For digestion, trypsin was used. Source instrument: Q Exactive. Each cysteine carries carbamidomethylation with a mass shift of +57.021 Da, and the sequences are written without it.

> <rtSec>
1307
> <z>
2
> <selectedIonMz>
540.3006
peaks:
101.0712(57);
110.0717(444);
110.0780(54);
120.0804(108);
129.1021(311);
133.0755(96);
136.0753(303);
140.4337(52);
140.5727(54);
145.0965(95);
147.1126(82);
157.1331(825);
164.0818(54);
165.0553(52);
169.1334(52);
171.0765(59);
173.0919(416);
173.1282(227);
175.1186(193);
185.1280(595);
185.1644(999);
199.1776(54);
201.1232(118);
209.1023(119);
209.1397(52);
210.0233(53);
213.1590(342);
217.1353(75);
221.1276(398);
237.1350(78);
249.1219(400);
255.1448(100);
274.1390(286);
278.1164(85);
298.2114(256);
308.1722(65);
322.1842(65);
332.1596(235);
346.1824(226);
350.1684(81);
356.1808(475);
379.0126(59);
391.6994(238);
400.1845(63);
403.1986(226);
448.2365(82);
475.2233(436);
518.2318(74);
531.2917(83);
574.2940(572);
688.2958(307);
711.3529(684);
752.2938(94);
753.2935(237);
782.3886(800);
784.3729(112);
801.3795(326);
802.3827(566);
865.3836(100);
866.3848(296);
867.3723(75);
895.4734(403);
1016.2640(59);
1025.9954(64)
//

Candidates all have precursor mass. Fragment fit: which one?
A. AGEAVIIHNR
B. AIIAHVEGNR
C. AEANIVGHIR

Candidate B. Compare the matched b and y ions: 1 for A, 12 for B and 1 for C.

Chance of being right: 99%
Assigned peaks:
- a2, 157.1331
- y7, 782.3886
- y6, 711.3529
- b2, 185.1280
- y5, 574.2940
- y6++, 356.1808
- H immonium, 110.0717
- y4, 475.2233
- y8, 895.4734
- b3, 298.2114
- y7++, 391.6994
- y3, 346.1824
- y1, 175.1186
- internal AH, 209.1023
- p-H2O++, 531.2917
- y8++, 448.2365
- internal HV, 237.1350
- internal IAH, 322.1842
- internal AHV, 308.1722
- internal VEGN, 400.1845
- internal HV-CO, 209.1397